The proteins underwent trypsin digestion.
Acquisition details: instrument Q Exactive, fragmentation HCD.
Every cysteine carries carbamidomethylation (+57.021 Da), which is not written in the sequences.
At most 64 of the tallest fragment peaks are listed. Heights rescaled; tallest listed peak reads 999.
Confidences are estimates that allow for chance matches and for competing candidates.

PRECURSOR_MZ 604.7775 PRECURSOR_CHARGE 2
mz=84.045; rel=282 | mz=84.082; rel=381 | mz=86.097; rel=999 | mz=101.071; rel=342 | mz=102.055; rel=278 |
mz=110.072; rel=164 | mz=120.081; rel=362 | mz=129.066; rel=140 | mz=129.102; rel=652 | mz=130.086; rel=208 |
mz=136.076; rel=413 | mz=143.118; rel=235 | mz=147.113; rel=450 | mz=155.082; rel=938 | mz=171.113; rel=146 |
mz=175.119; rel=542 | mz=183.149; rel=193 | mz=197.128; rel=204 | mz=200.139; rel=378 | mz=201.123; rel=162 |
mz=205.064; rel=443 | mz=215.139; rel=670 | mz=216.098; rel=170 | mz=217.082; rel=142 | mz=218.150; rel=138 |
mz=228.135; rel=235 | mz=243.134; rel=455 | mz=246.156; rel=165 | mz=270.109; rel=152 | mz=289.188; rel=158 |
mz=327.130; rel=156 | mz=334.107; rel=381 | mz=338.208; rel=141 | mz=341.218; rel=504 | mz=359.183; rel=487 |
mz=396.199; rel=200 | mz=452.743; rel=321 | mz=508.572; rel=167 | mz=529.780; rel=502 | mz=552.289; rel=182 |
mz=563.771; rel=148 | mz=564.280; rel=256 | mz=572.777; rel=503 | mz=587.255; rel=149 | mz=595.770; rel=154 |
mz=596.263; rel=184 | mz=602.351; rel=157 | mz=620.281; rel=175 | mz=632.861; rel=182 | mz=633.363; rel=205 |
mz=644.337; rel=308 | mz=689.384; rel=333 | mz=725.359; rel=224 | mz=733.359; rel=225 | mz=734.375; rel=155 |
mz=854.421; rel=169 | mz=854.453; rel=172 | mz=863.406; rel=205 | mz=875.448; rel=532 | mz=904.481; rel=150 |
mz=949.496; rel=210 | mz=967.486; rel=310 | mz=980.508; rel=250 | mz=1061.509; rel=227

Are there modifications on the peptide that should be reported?
Yes, modified as follows: oxidation on M1.

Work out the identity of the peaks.
84.045: imm(E-H2O)
84.082: imm(K-NH3)
86.097: imm(L/I)
102.055: imm(E)
129.102: y1-H2O
130.086: y1-NH3
147.113: y1
200.139: y2-H2O
201.123: y2-NH3
205.064: b2
218.150: y2
270.109: b3-CH4SO
289.188: y3
327.130: b4-CH4SO
334.107: b3
572.777: prec-CH4SO(2+)
595.770: prec-H2O(2+)
596.263: prec-NH3(2+)
602.351: y6
689.384: y7
875.448: y9
1061.509: y11

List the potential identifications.
1) M(+15.99)GEGESALEAAK (confidence 99%)

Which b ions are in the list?
b2 and b3.